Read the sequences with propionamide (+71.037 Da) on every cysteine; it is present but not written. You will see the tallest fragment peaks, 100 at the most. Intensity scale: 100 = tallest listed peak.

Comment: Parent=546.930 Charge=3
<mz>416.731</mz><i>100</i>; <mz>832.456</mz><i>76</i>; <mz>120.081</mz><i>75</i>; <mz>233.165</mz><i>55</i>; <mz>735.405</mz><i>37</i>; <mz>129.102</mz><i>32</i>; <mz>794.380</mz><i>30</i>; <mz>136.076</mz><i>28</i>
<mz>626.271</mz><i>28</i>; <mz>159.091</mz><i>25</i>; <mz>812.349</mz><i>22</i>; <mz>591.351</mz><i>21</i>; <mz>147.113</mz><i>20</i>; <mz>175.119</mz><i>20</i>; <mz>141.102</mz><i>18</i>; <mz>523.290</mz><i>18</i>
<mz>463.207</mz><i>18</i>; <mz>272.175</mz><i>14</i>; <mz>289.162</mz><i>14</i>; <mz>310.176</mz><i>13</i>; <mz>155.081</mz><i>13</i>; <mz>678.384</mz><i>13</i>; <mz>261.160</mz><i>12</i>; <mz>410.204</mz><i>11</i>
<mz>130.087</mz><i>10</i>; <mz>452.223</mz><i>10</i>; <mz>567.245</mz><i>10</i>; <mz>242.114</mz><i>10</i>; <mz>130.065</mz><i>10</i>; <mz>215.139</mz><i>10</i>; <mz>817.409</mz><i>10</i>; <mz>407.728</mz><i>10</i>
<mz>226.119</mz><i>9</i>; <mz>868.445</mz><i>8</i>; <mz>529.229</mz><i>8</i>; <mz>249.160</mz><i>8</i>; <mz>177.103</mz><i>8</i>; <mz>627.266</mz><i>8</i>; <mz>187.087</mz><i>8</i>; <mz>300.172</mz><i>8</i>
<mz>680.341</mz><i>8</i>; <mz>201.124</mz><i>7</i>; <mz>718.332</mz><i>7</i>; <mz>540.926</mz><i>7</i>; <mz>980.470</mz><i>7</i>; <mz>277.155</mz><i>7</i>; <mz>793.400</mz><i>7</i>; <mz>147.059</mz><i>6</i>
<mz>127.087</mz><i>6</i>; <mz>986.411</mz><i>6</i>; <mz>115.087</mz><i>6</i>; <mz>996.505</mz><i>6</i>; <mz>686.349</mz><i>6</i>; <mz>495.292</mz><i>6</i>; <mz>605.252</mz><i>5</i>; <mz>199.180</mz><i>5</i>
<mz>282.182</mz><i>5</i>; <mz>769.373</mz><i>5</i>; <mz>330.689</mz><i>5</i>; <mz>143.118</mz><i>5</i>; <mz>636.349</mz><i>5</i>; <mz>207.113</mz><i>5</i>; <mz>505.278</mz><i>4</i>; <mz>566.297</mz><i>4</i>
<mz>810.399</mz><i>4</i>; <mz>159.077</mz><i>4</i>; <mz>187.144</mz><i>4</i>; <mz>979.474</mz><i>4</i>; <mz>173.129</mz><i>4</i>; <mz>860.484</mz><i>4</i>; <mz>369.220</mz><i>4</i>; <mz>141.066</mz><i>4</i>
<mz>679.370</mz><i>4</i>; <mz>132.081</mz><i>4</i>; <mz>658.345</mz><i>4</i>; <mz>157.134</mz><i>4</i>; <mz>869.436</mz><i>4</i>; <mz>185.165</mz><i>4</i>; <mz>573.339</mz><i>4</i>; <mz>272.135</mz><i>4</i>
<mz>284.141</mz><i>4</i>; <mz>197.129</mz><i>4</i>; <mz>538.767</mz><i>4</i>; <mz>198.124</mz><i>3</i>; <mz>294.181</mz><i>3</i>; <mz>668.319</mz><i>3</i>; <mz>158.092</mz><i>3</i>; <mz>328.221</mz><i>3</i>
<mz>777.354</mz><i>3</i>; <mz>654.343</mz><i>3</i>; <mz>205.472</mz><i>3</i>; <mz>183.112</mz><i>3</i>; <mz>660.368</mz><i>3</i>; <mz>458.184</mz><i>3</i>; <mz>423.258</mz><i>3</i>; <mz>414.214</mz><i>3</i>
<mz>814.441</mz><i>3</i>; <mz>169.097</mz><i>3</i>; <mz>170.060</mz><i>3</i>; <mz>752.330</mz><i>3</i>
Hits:
1. QLKPWCWYCNR - firm
Formula: C75H107N21O17S2
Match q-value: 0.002
Residues whose order the peaks leave open: Q1-C6
Identified fragments: y1 175.119, y2 289.162, y3 463.207, y4 626.271, y5 812.349, b6²⁺ 414.214, y1-NH3 158.092, y2-NH3 272.135, b5-NH3 636.349, b6-NH3 810.399, p-H2O³⁺ 540.926, imm(Y) 136.076, imm(W) 159.091

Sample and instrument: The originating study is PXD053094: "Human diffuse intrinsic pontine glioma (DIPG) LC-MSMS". Sample source (organism): Homo sapiens. Whole-cell lysates of DIPG cells immunoprecipitated with anti-Flag affinity gel, eluates run on SDS-PAGE, Coomassie-stained bands excised, in-gel digested and analysed by LC-MS/MS on a Q Exactive HF; database search against human UniProt at 1% FDR. The sample: material: anti-Flag immunoprecipitate from whole-cell lysate; extract: Flag affinity pull-down, SDS-PAGE gel bands. The peptides come from proteins digested with trypsin. Instrument: Q Exactive HF; fragmentation: HCD.